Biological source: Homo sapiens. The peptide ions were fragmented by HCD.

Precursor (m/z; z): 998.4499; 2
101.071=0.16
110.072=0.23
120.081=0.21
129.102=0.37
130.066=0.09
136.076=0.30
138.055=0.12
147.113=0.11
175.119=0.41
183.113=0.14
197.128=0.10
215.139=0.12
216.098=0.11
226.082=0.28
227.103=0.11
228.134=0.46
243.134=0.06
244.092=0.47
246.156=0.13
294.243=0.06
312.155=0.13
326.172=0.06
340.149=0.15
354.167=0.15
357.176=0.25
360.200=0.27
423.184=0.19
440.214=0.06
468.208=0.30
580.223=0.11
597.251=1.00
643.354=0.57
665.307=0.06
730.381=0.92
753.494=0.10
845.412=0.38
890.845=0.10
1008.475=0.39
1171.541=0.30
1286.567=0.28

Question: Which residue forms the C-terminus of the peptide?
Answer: R (arginine).

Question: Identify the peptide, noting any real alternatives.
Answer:
1. [Gln->pyro-Glu]-QELNELDYYDSPSVNAR (confident, 99%)

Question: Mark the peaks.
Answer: {"101.071": "immonium Q", "136.076": "immonium Y", "175.119": "y1", "215.139": "internal EL-28", "216.098": "internal NE-28", "226.082": "internal NE-18", "228.134": "internal LN", "243.134": "internal EL", "244.092": "internal NE", "246.156": "y2", "326.172": "a3", "354.167": "b3", "357.176": "internal ELN", "360.200": "y3", "440.214": "a4", "468.208": "b4", "580.223": "b5-17", "597.251": "b5", "643.354": "y6", "730.381": "y7", "845.412": "y8", "1008.475": "y9", "1171.541": "y10", "1286.567": "y11"}